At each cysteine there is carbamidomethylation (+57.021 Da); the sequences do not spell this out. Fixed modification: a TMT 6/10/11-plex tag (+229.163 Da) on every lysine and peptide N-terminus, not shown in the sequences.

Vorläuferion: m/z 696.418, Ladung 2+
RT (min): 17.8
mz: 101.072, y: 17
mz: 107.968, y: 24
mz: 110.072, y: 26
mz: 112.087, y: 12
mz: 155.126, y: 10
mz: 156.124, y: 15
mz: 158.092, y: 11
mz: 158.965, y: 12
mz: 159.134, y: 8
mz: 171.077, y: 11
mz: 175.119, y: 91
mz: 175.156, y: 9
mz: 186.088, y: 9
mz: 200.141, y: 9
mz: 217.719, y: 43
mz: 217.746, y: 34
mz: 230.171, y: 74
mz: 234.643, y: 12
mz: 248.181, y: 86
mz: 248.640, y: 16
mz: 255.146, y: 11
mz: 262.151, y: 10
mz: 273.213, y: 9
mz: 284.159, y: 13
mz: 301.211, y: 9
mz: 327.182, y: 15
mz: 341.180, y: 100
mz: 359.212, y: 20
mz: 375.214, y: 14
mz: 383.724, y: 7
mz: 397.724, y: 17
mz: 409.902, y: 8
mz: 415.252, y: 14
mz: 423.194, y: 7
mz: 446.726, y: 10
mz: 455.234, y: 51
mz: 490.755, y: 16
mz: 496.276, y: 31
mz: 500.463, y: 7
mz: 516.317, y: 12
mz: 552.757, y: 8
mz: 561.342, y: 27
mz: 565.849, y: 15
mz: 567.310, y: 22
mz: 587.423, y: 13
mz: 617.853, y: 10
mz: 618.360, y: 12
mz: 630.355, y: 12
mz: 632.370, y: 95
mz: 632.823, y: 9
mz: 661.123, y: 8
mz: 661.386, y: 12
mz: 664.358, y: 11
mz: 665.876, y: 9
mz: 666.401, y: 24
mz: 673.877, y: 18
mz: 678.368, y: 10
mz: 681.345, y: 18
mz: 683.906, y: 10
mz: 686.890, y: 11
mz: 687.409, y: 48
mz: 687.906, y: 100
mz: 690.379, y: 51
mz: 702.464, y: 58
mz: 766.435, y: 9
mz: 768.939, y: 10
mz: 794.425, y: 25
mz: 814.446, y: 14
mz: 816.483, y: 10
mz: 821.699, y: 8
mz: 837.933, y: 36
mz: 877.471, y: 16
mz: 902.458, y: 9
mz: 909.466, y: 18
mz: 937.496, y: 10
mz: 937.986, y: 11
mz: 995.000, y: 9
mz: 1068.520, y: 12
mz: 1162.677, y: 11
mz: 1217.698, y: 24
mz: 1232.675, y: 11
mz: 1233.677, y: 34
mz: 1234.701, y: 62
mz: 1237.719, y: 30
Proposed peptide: KDESLVSR - 0.98
Elemental formula: C54[13C]8H108N14[15N]2O19
Share of listed intensity explained: 29%
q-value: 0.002
Measured neutral mass: 1390.821 Da
Explained peaks:
112.087,imm(R-NH3)
158.092,y(1)-NH3
175.119,y(1)
230.171,cleaved tag
262.151,y(2)
516.317,b(5) 2+
561.342,y(5)
565.849,b(6) 2+
587.423,b(1)
687.409,precursor-H2O 2+
687.906,precursor-NH3 2+
690.379,y(6)
702.464,b(2)
1217.698,b(7)

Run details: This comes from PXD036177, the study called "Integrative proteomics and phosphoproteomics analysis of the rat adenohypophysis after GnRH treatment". The sample originates from Rattus norvegicus. Sample conditions: material: adenohypophysis; multiplexed conditions: negative control and GnRH (gonadorelin) treated. Enzyme used for proteolysis: trypsin. Instrument and fragmentation method: Q Exactive HF, HCD.